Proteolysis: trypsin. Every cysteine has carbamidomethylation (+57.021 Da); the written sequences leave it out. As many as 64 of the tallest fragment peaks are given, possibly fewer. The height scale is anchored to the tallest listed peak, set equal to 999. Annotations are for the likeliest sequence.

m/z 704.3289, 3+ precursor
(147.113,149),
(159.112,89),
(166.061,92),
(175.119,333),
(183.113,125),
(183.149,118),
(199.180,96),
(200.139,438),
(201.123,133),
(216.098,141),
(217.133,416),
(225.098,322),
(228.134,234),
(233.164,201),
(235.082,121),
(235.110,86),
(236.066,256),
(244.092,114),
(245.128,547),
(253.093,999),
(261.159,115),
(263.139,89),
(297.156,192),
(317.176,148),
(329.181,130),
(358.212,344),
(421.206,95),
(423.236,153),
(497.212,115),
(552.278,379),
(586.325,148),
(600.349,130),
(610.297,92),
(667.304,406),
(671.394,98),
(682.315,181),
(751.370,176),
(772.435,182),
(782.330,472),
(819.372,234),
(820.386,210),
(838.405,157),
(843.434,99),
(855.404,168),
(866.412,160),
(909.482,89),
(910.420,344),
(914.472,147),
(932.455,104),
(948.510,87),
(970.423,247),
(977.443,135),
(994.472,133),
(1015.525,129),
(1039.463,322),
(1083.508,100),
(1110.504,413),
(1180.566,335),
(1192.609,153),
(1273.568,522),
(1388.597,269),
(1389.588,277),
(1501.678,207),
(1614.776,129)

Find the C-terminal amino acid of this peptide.
That is arginine (R).

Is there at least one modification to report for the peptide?
No, there is none to report.

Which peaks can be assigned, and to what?
| m/z | ion |
|---|---|
| 175.119 | y1 +R |
| 423.236 | y3 +FT |
| 552.278 | y4 +E |
| 667.304 | y5 +D |
| 782.330 | y6 +D |
| 910.420 | y7 +K |
| 1039.463 | y8 +E |
| 1110.504 | y9 +A |
| 1273.568 | y10 +Y |
| 1388.597 | y11 +D |
| 1501.678 | y12 +L |
| 1614.776 | y13 +L |
| 253.093 | b2 +DH |
| 497.212 | b4 +PF |
| 610.297 | b5 +L |
| 838.405 | b7 +LD |
| 235.082 | b2-H2O |
| 820.386 | b7-H2O |
| 225.098 | a2 |
| 217.133 | PF-CO internal |
| 233.164 | FL-CO internal |
| 235.110 | YA internal |
| 245.128 | PF internal |
| 261.159 | FL internal |
| 329.181 | AEK internal |
| 358.212 | PFL internal |
| 586.325 | PFLLD internal |

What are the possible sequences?
1. DHPFLLDYAEKDDEFTR 99%